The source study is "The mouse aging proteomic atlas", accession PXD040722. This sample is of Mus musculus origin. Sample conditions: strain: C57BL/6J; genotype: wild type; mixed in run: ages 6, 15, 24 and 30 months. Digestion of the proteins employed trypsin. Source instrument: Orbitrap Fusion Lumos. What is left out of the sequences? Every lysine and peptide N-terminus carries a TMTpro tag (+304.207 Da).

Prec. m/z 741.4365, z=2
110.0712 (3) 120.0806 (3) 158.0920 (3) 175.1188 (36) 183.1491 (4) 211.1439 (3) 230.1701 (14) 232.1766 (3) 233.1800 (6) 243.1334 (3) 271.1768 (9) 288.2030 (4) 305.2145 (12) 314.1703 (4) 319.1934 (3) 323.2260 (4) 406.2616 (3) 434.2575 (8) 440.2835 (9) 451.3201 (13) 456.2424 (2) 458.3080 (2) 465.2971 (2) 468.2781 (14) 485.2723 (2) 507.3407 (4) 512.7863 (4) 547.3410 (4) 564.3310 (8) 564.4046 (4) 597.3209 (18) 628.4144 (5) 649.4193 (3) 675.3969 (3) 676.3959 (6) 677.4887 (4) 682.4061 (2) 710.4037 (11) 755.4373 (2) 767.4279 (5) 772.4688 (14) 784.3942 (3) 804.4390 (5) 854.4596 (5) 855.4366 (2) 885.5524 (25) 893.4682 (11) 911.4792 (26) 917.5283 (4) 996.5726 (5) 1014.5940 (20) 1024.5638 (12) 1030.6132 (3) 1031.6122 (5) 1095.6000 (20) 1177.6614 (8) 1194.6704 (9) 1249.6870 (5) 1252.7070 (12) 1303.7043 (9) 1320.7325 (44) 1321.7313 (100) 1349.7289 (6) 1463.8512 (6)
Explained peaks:
  175.1188 y_1 +R
  288.2030 y_2 +L
  458.3080 y_4 +AV
  628.4144 y_6 +GL
  772.4688 y_8 +GS
  885.5524 y_9 +L
  1014.5940 y_10 +E
  468.2781 b_1 +Y
  597.3209 b_2 +E
  710.4037 b_3 +L
  767.4279 b_4 +G
  854.4596 b_5 +S
  911.4792 b_6 +G
  1024.5638 b_7 +L
  1095.6000 b_8 +A
  1194.6704 b_9 +V
  158.0920 y_1-NH3
  271.1768 y_2-NH3
  755.4373 y_8-NH3
  893.4682 b_6-H2O
  440.2835 a_1
  682.4061 a_3
  996.5726 a_7
  243.1334 internal EL
  305.2145 tag ion
Matches:
1) YELGSGLAVLR 99%
Molecular formula: C61[13C]7H113N15[15N]2O19 | Calculated mass: 1480.8574 Da | Error: +0.7 ppm | Intensity explained: 46% | Bonds covered: 10 of 10 | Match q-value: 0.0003 | Protein match: Basement membrane-specific heparan sulfate proteoglycan core protein (Hspg2, Q05793) | Residues: 3310-3320 | Organism: Mus musculus | Order not fixed by the main ion series: none